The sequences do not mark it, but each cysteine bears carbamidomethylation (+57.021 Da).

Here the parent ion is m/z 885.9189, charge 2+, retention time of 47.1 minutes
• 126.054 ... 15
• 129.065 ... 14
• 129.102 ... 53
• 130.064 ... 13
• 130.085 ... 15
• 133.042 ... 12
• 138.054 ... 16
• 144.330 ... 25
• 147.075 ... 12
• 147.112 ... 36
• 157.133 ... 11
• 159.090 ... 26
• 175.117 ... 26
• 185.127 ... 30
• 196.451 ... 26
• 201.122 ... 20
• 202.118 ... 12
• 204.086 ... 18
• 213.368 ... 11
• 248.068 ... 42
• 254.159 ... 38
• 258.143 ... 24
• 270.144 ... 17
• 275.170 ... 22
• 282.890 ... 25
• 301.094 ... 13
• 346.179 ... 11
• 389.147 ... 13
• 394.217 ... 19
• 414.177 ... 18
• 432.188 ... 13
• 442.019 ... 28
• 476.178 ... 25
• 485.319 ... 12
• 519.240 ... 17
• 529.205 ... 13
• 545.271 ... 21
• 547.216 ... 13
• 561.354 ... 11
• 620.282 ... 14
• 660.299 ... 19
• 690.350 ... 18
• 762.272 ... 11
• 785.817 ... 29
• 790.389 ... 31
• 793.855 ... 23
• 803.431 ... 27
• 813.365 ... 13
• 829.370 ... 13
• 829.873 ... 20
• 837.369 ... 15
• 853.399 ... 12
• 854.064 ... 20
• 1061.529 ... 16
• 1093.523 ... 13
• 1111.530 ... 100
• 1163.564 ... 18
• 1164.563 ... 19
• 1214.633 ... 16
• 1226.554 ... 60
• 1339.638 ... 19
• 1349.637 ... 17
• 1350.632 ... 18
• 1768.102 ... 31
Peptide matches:
* IASCIDPSHGLTDEQK (prob. 99%)
PTMs: only the fixed ones; Molecular formula: C73H119N21O28S; Mass error: -1.2 ppm; Intensity explained: 45%; Bond coverage: 10 of 15; From protein: Isobutyryl-CoA dehydrogenase, mitochondrial (ACAD8, A0A671WP00); Species: Sparus aurata; Stretches of unproven order: S3-C4, P7-H9, G10-L11, D13-E14
Peaks accounted for: [(147.112, "y1 +K"), (275.170, "y2 +Q"), (519.240, "y4 +DE"), (620.282, "y5 +T"), (790.389, "y7 +GL"), (1111.530, "y10 +PSH"), (1226.554, "y11 +D"), (1339.638, "y12 +I"), (793.855, "y14^2 +SC"), (829.370, "y15^2 +A"), (185.127, "b2 +IA"), (432.188, "b4 +SC"), (545.271, "b5 +I"), (660.299, "b6 +D"), (129.102, "y1-18"), (130.085, "y1-17"), (258.143, "y2-17"), (1093.523, "y10-18"), (414.177, "b4-18"), (157.133, "a2"), (389.147, "int. CID"), (476.178, "int. SCID"), (133.042, "imm C(cam)"), (829.873, "y15^2 isotope")]

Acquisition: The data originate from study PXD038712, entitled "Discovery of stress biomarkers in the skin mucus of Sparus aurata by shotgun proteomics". Sample origin: Sparus aurata. Sample conditions: material: skin mucus; treatment: hypoxia. For digestion, trypsin was used. The data come from Q Exactive.